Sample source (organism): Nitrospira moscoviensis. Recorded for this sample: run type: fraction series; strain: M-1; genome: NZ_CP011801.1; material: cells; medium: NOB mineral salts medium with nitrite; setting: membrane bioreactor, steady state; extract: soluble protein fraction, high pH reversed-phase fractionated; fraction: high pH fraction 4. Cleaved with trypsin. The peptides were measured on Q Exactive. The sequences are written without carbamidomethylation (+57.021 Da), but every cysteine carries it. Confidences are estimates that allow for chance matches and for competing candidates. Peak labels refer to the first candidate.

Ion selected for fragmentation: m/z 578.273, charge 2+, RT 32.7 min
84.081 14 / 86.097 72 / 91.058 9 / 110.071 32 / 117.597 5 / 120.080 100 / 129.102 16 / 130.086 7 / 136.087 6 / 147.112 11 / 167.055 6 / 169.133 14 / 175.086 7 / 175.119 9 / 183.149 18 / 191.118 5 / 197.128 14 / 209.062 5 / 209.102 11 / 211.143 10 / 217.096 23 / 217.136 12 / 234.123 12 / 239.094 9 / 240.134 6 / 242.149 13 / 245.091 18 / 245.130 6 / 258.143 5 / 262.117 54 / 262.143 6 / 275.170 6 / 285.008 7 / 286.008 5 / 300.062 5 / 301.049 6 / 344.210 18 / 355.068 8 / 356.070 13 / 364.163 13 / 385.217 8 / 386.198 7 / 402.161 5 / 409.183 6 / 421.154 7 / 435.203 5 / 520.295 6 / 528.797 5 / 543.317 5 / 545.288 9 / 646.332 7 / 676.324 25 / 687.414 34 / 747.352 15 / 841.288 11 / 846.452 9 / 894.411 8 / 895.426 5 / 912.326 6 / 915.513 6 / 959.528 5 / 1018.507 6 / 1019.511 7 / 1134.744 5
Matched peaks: y1 (147.112), y2 (275.170), y6 (676.324), y7 (747.352), b2 (262.117), b3 (409.183), y1-H2O (129.102), y1-NH3 (130.086), y2-NH3 (258.143), y3-H2O (385.217), y3-NH3 (386.198), b2-NH3 (245.091), a2 (234.123), int. GTDQ (402.161), immonium K-NH3 (84.081), immonium F (120.080)
Ranked matches:
1) FNFAGTDQQK	99%
Modifications: none; Molecular formula: C51H74N14O17; Explained intensity: 37%; Protein match: Energy-dependent translational throttle protein EttA (yjjK, A0A0K2GK24); Residues: 435-444